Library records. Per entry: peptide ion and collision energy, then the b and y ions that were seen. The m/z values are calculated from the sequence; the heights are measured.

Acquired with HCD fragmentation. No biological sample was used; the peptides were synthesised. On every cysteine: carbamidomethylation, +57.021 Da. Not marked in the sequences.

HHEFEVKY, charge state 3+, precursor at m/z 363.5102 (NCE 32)
	[138.066, 8] b2++
	[182.081, 25] y1
	[202.587, 5] b3++
	[275.125, 100] b2
	[276.122, 17] b4++
	[310.176, 29] y2
	[340.643, 3] b5++
	[404.168, 27] b3
	[409.245, 6] y3
	[454.225, 2] b7++
	[551.236, 10] b4
	[680.279, 12] b5
	[779.347, 2] b6

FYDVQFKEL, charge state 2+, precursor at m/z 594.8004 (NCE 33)
	[132.102, 16] y1
	[261.145, 5] y2
	[311.139, 44] b2
	[389.239, 70] y3
	[426.166, 100] b3
	[525.234, 7] b4
	[536.308, 44] y4
	[653.293, 12] b5
	[664.366, 18] y5
	[763.435, 16] y6
	[800.361, 3] b6
	[878.462, 36] y7
	[928.456, 2] b7
	[1041.525, 12] y8
	[1057.499, 4] b8

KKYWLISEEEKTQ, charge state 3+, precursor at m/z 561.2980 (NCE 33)
	[129.102, 100] b2++
	[147.076, 98] y1
	[248.124, 5] y2
	[257.197, 10] b2
	[303.674, 1] b4++
	[360.216, 16] b5++
	[376.219, 15] y3
	[416.758, 9] b6++
	[420.261, 4] b3
	[425.693, 2] y7++
	[460.274, 3] b7++
	[505.262, 13] y4
	[538.777, 2] y9++
	[589.316, 4] b9++
	[606.340, 10] b4
	[634.304, 18] y5
	[653.838, 2] b10++
	[719.424, 51] b5
	[763.347, 11] y6
	[768.409, 5] b12++
	[850.379, 35] y7
	[963.463, 4] y8